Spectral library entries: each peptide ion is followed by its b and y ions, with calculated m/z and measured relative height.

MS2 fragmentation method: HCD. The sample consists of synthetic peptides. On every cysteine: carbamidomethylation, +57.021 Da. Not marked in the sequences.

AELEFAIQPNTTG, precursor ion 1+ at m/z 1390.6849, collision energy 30
(201.087, 0.20) <b2>
(314.171, 0.35) <b3>
(443.214, 0.37) <b4>
(489.230, 0.91) <y5>
(590.282, 0.39) <b5>
(617.289, 0.21) <y6>
(661.319, 1.00) <b6>
(774.403, 0.25) <b7>
(902.462, 0.08) <b8>

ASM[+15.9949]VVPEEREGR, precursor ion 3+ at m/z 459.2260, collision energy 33
(159.076, 0.07) <b2>
(175.119, 0.03) <y1>
(232.140, 0.10) <y2>
(259.146, 0.04) <y4^2>
(306.112, 0.06) <b3>
(323.667, 0.29) <y5^2>
(361.183, 0.03) <y3>
(388.188, 0.01) <y6^2>
(405.180, 0.02) <b4>
(436.715, 1.00) <y7^2>
(486.249, 0.60) <y8^2>
(517.284, 0.02) <y4>
(535.783, 0.78) <y9^2>
(609.301, 0.16) <y10^2>
(646.327, 0.01) <y5>
(652.817, 0.03) <y11^2>
(872.422, 0.10) <y7>

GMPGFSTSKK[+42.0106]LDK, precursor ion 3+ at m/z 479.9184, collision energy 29
(147.113, 0.07) <y1>
(189.069, 0.08) <b2>
(262.140, 0.05) <y2>
(375.224, 0.03) <y3>
(431.256, 0.01) <y7^2>
(474.772, 0.06) <y8^2>
(545.329, 0.06) <y4>
(548.306, 0.11) <y9^2>
(576.817, 0.38) <y10^2>
(625.343, 1.00) <y11^2>
(673.424, 0.02) <y5>
(760.456, 0.05) <y6>
(861.504, 0.05) <y7>
(948.536, 0.08) <y8>
(1095.604, 0.03) <y9>
(1152.626, 0.03) <y10>

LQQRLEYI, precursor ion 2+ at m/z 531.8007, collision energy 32
(132.102, 0.27) <y1>
(242.150, 0.26) <b2>
(295.165, 0.31) <y2>
(384.722, 0.09) <b6^2>
(466.253, 0.12) <b7^2>
(475.259, 0.03) <y7^2>
(526.310, 0.14) <b4>
(639.394, 0.08) <b5>
(693.393, 0.10) <y5>
(768.436, 1.00) <b6>
(821.452, 0.86) <y6>
(931.500, 0.35) <b7>
(949.510, 0.28) <y7>

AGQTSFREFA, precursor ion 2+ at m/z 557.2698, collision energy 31
(129.066, 0.27) <b2>
(237.123, 0.14) <y2>
(257.124, 0.29) <b3>
(358.172, 0.13) <b4>
(429.211, 0.02) <y7^2>
(445.204, 0.02) <b5>
(493.241, 0.03) <y8^2>
(512.746, 0.12) <b9^2>
(522.267, 0.20) <y4>
(669.336, 0.36) <y5>
(748.374, 0.04) <b7>
(756.367, 0.77) <y6>
(857.415, 1.00) <y7>
(877.416, 0.16) <b8>
(985.474, 0.05) <y8>
(1024.485, 0.03) <b9>
(1042.495, 0.06) <y9>

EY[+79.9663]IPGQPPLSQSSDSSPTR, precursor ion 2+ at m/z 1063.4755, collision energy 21
(373.080, 0.03) <b2>
(373.219, 0.06) <y3>
(460.251, 0.02) <y4>
(486.164, 0.35) <b3>
(547.283, 0.04) <y5>
(583.216, 0.02) <b4>
(640.238, 0.03) <b5>
(662.310, 0.01) <y6>
(679.831, 0.14) <y13^2>
(749.342, 0.01) <y7>
(768.296, 0.74) <b6>
(820.897, 1.00) <y16^2>
(836.374, 0.06) <y8>
(865.349, 0.02) <b7>
(877.439, 0.15) <y17^2>
(964.433, 0.03) <y9>
(1051.465, 0.10) <y10>
(1075.486, 0.04) <b9>
(1261.602, 0.03) <y12>
(1358.655, 0.86) <y13>
(1486.713, 0.01) <y14>
(1640.787, 0.08) <y16>

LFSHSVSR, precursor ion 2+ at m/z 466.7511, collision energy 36
(175.119, 0.38) <y1>
(261.160, 0.11) <b2>
(262.151, 0.07) <y2>
(293.159, 0.50) <y5^2>
(336.675, 0.31) <y6^2>
(361.219, 0.18) <y3>
(410.209, 0.14) <y7^2>
(448.251, 1.00) <y4>
(585.310, 0.34) <y5>
(672.342, 0.91) <y6>
(819.411, 0.25) <y7>

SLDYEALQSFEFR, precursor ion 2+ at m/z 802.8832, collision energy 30
(175.119, 0.11) <y1>
(201.123, 0.32) <b2>
(316.150, 0.60) <b3>
(322.187, 0.28) <y2>
(451.230, 0.19) <y3>
(598.298, 0.17) <y4>
(608.256, 0.07) <b5>
(679.293, 0.10) <b6>
(685.330, 0.57) <y5>
(792.377, 0.04) <b7>
(813.389, 0.73) <y6>
(920.436, 0.01) <b8>
(926.473, 0.64) <y7>
(997.510, 1.00) <y8>
(1126.553, 0.58) <y9>
(1289.616, 0.25) <y10>
(1404.643, 0.36) <y11>

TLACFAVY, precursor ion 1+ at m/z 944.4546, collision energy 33
(182.081, 0.08) <y1>
(215.139, 1.00) <b2>
(281.150, 0.29) <y2>
(286.176, 0.95) <b3>
(446.207, 0.64) <b4>
(593.275, 0.40) <b5>
(664.312, 0.55) <b6>
(763.381, 0.11) <b7>

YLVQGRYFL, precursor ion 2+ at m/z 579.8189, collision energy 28
(132.102, 0.04) <y1>
(277.155, 0.70) <b2>
(279.170, 0.04) <y2>
(376.223, 0.07) <b3>
(392.211, 0.04) <y6^2>
(440.737, 0.02) <b7^2>
(441.745, 0.12) <y7^2>
(498.287, 0.01) <y8^2>
(504.282, 0.01) <b4>
(598.335, 0.02) <y4>
(655.356, 0.42) <y5>
(717.404, 0.03) <b6>
(783.415, 0.72) <y6>
(880.468, 0.06) <b7>
(882.483, 1.00) <y7>
(995.567, 0.11) <y8>
(1027.536, 0.04) <b8>

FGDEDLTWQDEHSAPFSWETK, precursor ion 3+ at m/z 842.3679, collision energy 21
(205.097, 0.19) <b2>
(248.160, 0.11) <y2>
(320.124, 0.30) <b3>
(447.721, 0.07) <y7^2>
(449.167, 0.19) <b4>
(564.194, 0.26) <b5>
(595.285, 0.07) <y10^2>
(659.807, 0.15) <y11^2>
(677.278, 0.22) <b6>
(717.320, 0.19) <y12^2>
(778.325, 0.11) <b7>
(780.815, 0.04) <b13^2>
(781.350, 0.30) <y13^2>
(816.334, 0.19) <b14^2>
(874.389, 0.74) <y14^2>
(894.436, 0.33) <y7>
(924.913, 1.00) <y15^2>
(964.405, 0.07) <b8>
(965.473, 0.07) <y8>
(981.455, 0.44) <y16^2>
(1038.969, 0.48) <y17^2>
(1052.505, 0.07) <y9>
(1103.490, 0.26) <y18^2>
(1161.003, 0.33) <y19^2>
(1189.514, 0.37) <y20^2>
(1189.995, 0.52) <b20^2>
(1207.490, 0.04) <b10>

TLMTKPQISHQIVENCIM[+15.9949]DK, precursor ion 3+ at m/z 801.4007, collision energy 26
(215.139, 0.38) <b2>
(346.180, 0.08) <b3>
(409.175, 0.08) <y3>
(447.227, 0.08) <b4>
(633.337, 0.62) <b11^2>
(689.879, 0.38) <b12^2>
(739.413, 0.15) <b13^2>
(745.342, 0.08) <y12^2>
(801.884, 1.00) <y13^2>
(914.440, 0.85) <y15^2>
(925.375, 0.15) <y7>
(978.487, 0.15) <y16^2>
(1024.444, 0.38) <y8>
(1029.011, 0.38) <y17^2>
(1094.532, 0.46) <y18^2>
(1137.528, 0.31) <y9>
(1265.586, 0.08) <y10>

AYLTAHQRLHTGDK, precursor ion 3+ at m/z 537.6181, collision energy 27
(147.113, 0.03) <y1>
(235.108, 0.25) <b2>
(319.161, 0.01) <y3>
(348.192, 0.03) <b3>
(420.209, 0.02) <y4>
(449.239, 0.01) <b4>
(477.759, 0.03) <y8^2>
(546.289, 0.10) <y9^2>
(581.807, 0.14) <y10^2>
(632.331, 0.61) <y11^2>
(688.873, 1.00) <y12^2>
(732.871, 0.06) <b13^2>
(770.405, 0.10) <y13^2>

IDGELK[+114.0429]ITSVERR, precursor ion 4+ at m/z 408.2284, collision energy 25
(166.114, 0.06) <y2^2>
(175.119, 0.03) <y1>
(229.118, 0.13) <b2>
(286.140, 0.03) <b3>
(323.685, 0.07) <y5^2>
(331.220, 0.05) <y2>
(368.216, 0.06) <y8^3>
(374.209, 0.47) <y6^2>
(385.706, 0.01) <b6^2>
(405.910, 0.16) <y9^3>
(415.182, 0.14) <b4>
(430.751, 1.00) <y7^2>
(448.925, 0.19) <y10^3>
(460.263, 0.01) <y3>
(467.932, 0.29) <y11^3>
(506.274, 0.58) <y12^3>
(528.266, 0.04) <b5>
(551.820, 0.43) <y8^2>
(608.362, 0.53) <y9^2>
(646.363, 0.01) <y5>
(672.883, 0.14) <y10^2>
(701.394, 0.05) <y11^2>
(770.404, 0.04) <b6>